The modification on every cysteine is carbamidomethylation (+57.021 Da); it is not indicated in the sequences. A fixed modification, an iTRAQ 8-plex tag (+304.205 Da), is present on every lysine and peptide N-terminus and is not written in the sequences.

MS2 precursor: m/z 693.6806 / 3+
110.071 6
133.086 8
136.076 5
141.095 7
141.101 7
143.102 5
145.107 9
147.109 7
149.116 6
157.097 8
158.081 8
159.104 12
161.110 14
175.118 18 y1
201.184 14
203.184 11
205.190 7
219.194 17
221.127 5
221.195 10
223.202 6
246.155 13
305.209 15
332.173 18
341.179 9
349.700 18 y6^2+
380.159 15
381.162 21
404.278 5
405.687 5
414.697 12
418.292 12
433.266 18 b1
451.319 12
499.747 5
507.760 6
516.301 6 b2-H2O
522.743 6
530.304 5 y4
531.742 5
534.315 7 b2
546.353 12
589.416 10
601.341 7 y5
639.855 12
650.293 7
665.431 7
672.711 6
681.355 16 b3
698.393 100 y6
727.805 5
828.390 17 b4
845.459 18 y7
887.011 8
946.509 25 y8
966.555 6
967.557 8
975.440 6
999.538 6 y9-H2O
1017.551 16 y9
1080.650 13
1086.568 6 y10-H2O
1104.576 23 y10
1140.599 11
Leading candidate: QTM[Oxidation]M[Oxidation]FSATFPANIQR
Posterior probability: 0.99
PTMs: oxidation on M3 and oxidation on M4
Molecular formula: C83[13C]7H143N24[15N]O27S2
Calculated monoisotopic mass: 2078.0232 Da
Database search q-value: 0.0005
Protein match: RNA helicase (PTTT1_LOCUS12444, A0A8J9X0P2)
Organism: Phaeodactylum tricornutum
Residues the ladder does not order: N12-Q14

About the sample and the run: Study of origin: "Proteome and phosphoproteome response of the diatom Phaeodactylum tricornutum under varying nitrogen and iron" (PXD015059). The sample was sourced from Phaeodactylum tricornutum. Trypsin digestion, iTRAQ 8-plex labelling, fractionation, IMAC phosphopeptide enrichment for phospho runs, LC-MS/MS on LTQ Orbitrap Velos or Velos Pro. Sample conditions: material: cells. Proteolysis: trypsin. Spectra from LTQ Orbitrap Velos.